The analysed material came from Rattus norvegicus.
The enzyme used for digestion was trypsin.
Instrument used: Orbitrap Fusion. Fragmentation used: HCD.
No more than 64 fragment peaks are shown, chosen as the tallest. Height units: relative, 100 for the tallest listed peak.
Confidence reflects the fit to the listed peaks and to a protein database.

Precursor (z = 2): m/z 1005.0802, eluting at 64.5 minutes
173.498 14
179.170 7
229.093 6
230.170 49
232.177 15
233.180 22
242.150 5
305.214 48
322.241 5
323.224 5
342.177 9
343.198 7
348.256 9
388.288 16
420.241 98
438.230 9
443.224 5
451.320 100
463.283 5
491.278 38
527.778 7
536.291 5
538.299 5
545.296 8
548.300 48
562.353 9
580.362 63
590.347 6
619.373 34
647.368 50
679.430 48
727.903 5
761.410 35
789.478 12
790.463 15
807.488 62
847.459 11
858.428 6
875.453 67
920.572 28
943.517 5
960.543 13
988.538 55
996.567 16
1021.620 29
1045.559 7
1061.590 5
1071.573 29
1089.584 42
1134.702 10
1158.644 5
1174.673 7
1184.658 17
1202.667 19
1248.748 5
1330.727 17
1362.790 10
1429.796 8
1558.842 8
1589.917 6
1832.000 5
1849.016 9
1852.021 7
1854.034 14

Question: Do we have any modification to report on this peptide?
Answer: Yes, it has a TMTpro tag on the N-terminus and a TMTpro tag on K13.

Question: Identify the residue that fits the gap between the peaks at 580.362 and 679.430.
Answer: A difference of 99.068 is observed; it matches valine (V), residue mass 99.068.

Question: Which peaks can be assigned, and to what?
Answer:
- y1, 451.320
- b1, 420.241
- b6, 875.453
- y2, 580.362
- y4, 807.488
- b7, 988.538
- b4, 647.368
- b3, 548.300
- tag ion, 305.214
- y3, 679.430
- b8, 1089.584
- b2, 491.278
- b5, 761.410
- a4, 619.373
- y6, 1021.620
- b8-18, 1071.573
- y5, 920.572
- b9, 1202.667
- b9-18, 1184.658
- b10, 1330.727
- prec-17^2, 996.567
- y4-17, 790.463
- a7, 960.543
- y4-18, 789.478
- a6, 847.459
- y7, 1134.702
- y9, 1362.790
- internal-NNL, 342.177
- y2-18, 562.353
- b11, 1429.796
- b12, 1558.842
- a9, 1174.673
- internal-TIQ, 343.198
- internal-NN, 229.093
- b6-17, 858.428
- y12, 1589.917
- y8, 1248.748
- internal-IQ, 242.150
- a8, 1061.590
- a2, 463.283
- internal-NNLT, 443.224

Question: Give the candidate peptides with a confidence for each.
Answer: [+304.2071]-DAGVNNLTIQVEK[+304.2071] 0.99

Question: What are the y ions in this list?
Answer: y1, y2, y3, y4, y5, y6, y7, y8, y9 and y12.